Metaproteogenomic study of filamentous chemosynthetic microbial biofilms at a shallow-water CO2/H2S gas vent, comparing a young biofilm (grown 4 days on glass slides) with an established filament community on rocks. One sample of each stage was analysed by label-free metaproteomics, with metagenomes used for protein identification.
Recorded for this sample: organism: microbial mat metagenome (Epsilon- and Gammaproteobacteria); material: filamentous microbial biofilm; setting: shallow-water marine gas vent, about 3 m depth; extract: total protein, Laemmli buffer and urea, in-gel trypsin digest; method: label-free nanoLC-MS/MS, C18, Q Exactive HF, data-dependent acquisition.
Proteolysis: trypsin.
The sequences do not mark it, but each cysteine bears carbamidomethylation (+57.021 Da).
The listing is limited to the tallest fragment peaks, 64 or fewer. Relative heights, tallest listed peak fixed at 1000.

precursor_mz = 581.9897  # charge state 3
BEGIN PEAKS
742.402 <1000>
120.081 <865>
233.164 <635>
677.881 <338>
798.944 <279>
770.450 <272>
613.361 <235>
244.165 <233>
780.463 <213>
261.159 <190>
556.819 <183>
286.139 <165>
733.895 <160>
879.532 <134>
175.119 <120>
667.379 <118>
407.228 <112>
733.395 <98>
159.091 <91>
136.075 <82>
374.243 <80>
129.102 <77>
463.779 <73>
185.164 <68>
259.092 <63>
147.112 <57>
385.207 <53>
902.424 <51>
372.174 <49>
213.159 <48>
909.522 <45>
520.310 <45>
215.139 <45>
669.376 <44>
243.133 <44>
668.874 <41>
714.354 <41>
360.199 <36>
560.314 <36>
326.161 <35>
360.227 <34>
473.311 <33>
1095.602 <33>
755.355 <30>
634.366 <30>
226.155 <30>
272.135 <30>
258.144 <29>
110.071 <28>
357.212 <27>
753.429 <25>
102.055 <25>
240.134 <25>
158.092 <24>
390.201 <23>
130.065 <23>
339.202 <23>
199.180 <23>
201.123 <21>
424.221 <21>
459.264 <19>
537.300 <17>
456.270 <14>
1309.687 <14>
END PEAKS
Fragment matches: 175.119 -> y(1) +R, 360.199 -> y(3) +AN, 459.264 -> y(4) +V, 560.314 -> y(5) +T, 770.450 -> y(7) +PL, 463.779 -> y(8)^2+ +R, 556.819 -> y(9)^2+ +W, 613.361 -> y(10)^2+ +L, 677.881 -> y(11)^2+ +E, 742.402 -> y(12)^2+ +E, 798.944 -> y(13)^2+ +L, 261.159 -> b(2) +FL, 390.201 -> b(3) +E, 158.092 -> y(1)-17, 272.135 -> y(2)-17, 753.429 -> y(7)-17, 909.522 -> y(8)-17, 1095.602 -> y(9)-17, 668.874 -> y(11)-18^2+, 733.395 -> y(12)-18^2+, 733.895 -> y(12)-17^2+, 233.164 -> a(2), 201.123 -> internal TV, 215.139 -> internal LT, 243.133 -> internal LE, 259.092 -> internal EE, 372.174 -> internal LEE, 456.270 -> internal LWR, 102.055 -> imm(E), 120.081 -> imm(F), 159.091 -> imm(W), 669.376 -> y(11)-18^2+ M+1
Top candidate: FLEELWRPLTVANR
P(correct): 0.99
Also possible: -
Mods: none
Calculated monoisotopic mass: 1742.9468 Da
Precursor error: +0.3 ppm
Bond coverage: 11 of 13
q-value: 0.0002